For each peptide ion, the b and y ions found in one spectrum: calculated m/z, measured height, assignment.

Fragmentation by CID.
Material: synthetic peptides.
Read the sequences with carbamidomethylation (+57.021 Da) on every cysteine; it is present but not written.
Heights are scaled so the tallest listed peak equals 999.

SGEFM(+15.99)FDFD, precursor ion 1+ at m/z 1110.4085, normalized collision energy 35
(421.172, 30) "b4"
(543.209, 10) "y4"
(568.207, 110) "b5"
(690.244, 80) "y5"
(715.276, 200) "b6"
(830.303, 559) "b7"
(837.312, 100) "y6"
(966.355, 10) "y7"
(977.371, 999) "b8"

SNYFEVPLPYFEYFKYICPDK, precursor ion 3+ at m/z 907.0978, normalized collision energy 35
(365.146, 30) "b3"
(512.214, 20) "b4"
(641.257, 30) "b5"
(740.325, 90) "b6"
(795.371, 10) "y6"
(885.416, 20) "y13²⁺"
(941.958, 10) "y14²⁺"
(990.484, 999) "y15²⁺"
(1040.018, 250) "y16²⁺"
(1104.540, 290) "y17²⁺"
(1178.074, 290) "y18²⁺"
(1259.606, 90) "y19²⁺"

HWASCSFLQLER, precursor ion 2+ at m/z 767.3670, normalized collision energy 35
(304.162, 20) "y2"
(324.146, 350) "b2"
(395.183, 40) "b3"
(417.246, 50) "y3"
(482.215, 30) "b4"
(545.304, 90) "y4"
(570.279, 20) "y9²⁺"
(642.245, 30) "b5"
(658.388, 80) "y5"
(698.838, 140) "y11²⁺"
(729.277, 20) "b6"
(805.457, 50) "y6"
(876.346, 30) "b7"
(892.489, 100) "y7"
(989.430, 50) "b8"
(1052.519, 110) "y8"
(1117.488, 50) "b9"
(1139.551, 380) "y9"
(1210.589, 999) "y10"
(1230.572, 20) "b10"
(1359.615, 50) "b11"
(1396.668, 170) "y11"

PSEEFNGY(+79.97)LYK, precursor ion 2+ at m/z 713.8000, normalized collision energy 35
(310.176, 140) "y2"
(314.135, 100) "b3"
(423.260, 140) "y3"
(443.177, 260) "b4"
(492.715, 30) "y7²⁺"
(557.236, 10) "y8²⁺"
(590.246, 150) "b5"
(621.758, 40) "y9²⁺"
(665.274, 180) "y10²⁺"
(666.290, 100) "y4"
(704.289, 999) "b6"
(723.311, 380) "y5"
(761.310, 20) "b7"
(837.354, 589) "y6"
(984.423, 829) "y7"
(1004.340, 140) "b8"
(1113.465, 290) "y8"
(1117.424, 200) "b9"
(1242.508, 190) "y9"
(1280.487, 180) "b10"
(1329.540, 280) "y10"

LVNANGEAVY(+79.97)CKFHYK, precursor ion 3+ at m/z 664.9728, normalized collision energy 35
(213.160, 180) "b2"
(310.176, 20) "y2"
(327.203, 60) "b3"
(398.240, 50) "b4"
(441.718, 10) "y6²⁺"
(447.235, 10) "y3"
(512.283, 30) "b5"
(563.233, 90) "y7²⁺"
(569.304, 10) "b6"
(594.303, 280) "y4"
(612.767, 20) "y8²⁺"
(648.286, 80) "y9²⁺"
(712.807, 20) "y10²⁺"
(741.318, 120) "y11²⁺"
(798.339, 270) "y12²⁺"
(833.858, 430) "y13²⁺"
(842.371, 110) "b14²⁺"
(868.452, 10) "b9"
(882.429, 999) "y6"
(923.903, 20) "b15²⁺"
(940.414, 250) "y15²⁺"
(1125.459, 30) "y7"
(1295.564, 10) "y9"

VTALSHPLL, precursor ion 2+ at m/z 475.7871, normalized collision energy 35
(201.123, 310) "b2"
(272.160, 50) "b3"
(340.211, 10) "y6²⁺"
(342.239, 150) "y3"
(375.729, 60) "y7²⁺"
(385.245, 140) "b4"
(410.240, 130) "b8²⁺"
(426.253, 80) "y8²⁺"
(566.330, 380) "y5"
(609.336, 110) "b6"
(679.414, 220) "y6"
(750.451, 999) "y7"
(819.472, 70) "b8"
(851.499, 110) "y8"

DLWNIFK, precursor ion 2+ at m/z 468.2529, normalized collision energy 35
(147.113, 30) "y1"
(229.118, 290) "b2"
(294.181, 120) "y2"
(354.197, 30) "y5²⁺"
(407.265, 30) "y3"
(410.739, 20) "y6²⁺"
(415.198, 60) "b3"
(521.308, 160) "y4"
(529.241, 20) "b4"
(642.325, 60) "b5"
(707.388, 999) "y5"
(789.393, 60) "b6"